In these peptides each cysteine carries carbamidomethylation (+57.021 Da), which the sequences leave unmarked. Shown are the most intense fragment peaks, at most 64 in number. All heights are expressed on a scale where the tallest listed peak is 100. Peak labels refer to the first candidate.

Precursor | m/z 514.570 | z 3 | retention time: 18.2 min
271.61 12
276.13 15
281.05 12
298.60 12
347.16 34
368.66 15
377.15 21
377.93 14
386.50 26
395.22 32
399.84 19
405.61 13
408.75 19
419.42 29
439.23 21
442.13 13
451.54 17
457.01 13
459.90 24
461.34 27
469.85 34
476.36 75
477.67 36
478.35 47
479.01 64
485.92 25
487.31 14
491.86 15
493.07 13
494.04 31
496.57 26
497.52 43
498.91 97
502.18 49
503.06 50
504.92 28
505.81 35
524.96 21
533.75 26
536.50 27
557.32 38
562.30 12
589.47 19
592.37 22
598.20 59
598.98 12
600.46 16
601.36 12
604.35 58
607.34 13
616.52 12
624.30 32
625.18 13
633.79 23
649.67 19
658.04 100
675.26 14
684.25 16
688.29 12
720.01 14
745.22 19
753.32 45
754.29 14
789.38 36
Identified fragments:
276.13  y2 +TR
347.16  y3 +A
476.36  y4 +E
604.35  y5 +Q
789.38  y7 +GQ
395.22  y7^2+
459.90  y8^2+ +E
624.30  b6
753.32  b7 +E
377.15  b7^2+
405.61  b8^2+ +G
469.85  b9^2+ +Q
533.75  b10^2+ +Q
598.20  b11^2+ +E
633.79  b12^2+ +A
684.25  b13^2+ +T
625.18  b6 iso1
754.29  b7 iso1
Peptide call: SHGDNLEGQQEATR
Certainty: almost certain
Mods: none | Calculated monoisotopic mass: 1540.6866 Da | Intensity explained: 32% | Bond coverage: 8 of 13 | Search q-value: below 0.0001 | Source protein: Transforming, acidic coiled-coil containing protein 2 (Tacc2, E9Q8T1) | Precursor neutral mass: 1540.688 Da

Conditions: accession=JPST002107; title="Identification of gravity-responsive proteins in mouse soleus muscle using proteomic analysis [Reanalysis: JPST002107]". The sample analysed here came from Mus musculus. Sample details: strain: C57BL/6J; material: soleus muscle; treatment: hypergravity. Proteolysis: trypsin. The instrument was LTQ Orbitrap Elite. Fragment m/z values are accurate only to about 0.5.